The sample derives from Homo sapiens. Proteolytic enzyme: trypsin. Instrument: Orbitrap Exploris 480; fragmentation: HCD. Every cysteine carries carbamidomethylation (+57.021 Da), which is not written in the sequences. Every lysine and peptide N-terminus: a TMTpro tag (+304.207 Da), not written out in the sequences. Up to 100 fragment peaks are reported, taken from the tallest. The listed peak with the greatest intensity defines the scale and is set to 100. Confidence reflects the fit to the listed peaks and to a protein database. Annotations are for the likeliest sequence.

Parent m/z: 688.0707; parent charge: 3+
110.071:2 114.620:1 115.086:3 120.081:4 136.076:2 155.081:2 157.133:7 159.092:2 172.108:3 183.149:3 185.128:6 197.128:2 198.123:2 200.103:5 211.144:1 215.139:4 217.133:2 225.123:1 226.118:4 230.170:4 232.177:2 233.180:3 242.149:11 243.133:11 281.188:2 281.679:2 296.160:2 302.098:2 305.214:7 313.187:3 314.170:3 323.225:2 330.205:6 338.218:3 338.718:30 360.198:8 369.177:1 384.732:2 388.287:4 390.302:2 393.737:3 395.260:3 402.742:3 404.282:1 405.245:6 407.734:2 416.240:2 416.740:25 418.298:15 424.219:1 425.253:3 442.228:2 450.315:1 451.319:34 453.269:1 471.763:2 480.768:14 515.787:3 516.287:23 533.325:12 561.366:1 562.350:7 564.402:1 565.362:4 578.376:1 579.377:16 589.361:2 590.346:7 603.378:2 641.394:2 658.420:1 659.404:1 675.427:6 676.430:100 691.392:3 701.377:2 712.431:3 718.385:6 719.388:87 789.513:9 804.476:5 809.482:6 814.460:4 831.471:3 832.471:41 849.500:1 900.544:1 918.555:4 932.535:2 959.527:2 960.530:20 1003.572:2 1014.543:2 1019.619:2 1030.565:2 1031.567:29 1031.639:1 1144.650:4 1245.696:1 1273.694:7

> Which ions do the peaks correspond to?
internal AL-CO = 157.133 | internal QA-CO = 172.108 | internal LP-CO = 183.149 | internal AL = 185.128 | internal PQ-CO = 198.123 | internal QA = 200.103 | internal LP = 211.144 | internal EI-CO = 215.139 | internal EI-H2O = 225.123 | internal PQ = 226.118 | internal IQ = 242.149 | internal EI = 243.133 | y2-NH3++ = 281.679 | internal ALE-H2O = 296.160 | internal N[+0.9840]GE = 302.098 | tag ion = 305.214 | internal IQA = 313.187 | internal ALE = 314.170 | y3-NH3++ = 330.205 | y3++ = 338.718 | a1+ = 390.302 | y4++ = 395.260 | b1+ = 418.298 | internal EIQA = 442.228 | y1+ = 451.319 | internal LELP = 453.269 | b2+ = 533.325 | y2-H2O+ = 561.366 | a3+ = 562.350 | y2+ = 579.377 | b3+ = 590.346 | y3-H2O+ = 658.420 | y3-NH3+ = 659.404 | y3+ = 676.430 | a4+ = 691.392 | b4-H2O+ = 701.377 | b4+ = 719.388 | y4+ = 789.513 | a5+ = 804.476 | b5-H2O+ = 814.460 | b5+ = 832.471 | y5-H2O+ = 900.544 | y5+ = 918.555 | a6+ = 932.535 | b6+ = 960.530 | a7+ = 1003.572 | b7-NH3+ = 1014.543 | b7+ = 1031.567 | y6+ = 1031.639 | b8+ = 1144.650 | a9+ = 1245.696 | b9+ = 1273.694

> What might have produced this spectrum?
LN[+0.9840]GEIQALELPQK
Confidence: confident, 99%
Could also be: -

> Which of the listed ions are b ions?
b1, b2, b3, b4, b5, b6, b7, b8 and b9.

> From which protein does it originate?
Apolipoprotein B-100 (APOB, P04114), residues 2450 to 2462.

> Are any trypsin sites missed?
No missed cleavages.